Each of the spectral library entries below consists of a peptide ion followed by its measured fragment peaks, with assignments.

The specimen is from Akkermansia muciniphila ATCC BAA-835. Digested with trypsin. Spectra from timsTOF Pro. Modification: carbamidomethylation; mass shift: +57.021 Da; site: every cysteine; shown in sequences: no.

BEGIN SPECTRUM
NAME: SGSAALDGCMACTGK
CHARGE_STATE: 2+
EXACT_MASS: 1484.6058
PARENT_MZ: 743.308
  Peak m/z   Relative annotation
  232.0911          5         b3
  285.1205          9     b4-H2O
  305.1734         14
  305.1809          8         y3
  346.1680          7         a5
  356.1833          4
  357.1556          4
  374.1664         14         b5
  416.2148          4
  459.2596         15
  465.2122          4         y4
  469.2411          4     b6-H2O
  487.2488          5         b6
  489.1924          6
  536.2495         15         y5
  547.7794          4
  584.2577          5     b7-H2O
  592.2482          5      y11++
  619.2694          5
  640.8229          4
  658.2402          4
  663.8281          9
  667.2875         10         y6
  699.7847          5      y14++
  733.8618          4
  734.3237          8
  735.8411          5
  827.3174          5         y7
  847.1636          4
  860.3555          5
  884.3368         34         y8
  999.3615         42         y9
 1003.3804          5    b11-H2O
 1112.4474         18        y10
 1255.5312          4
 1467.5896          9
 1469.5884          9
 1484.7283         58
 1485.6115        100       prec
 1486.6407         61
END SPECTRUM
Reliability: very strong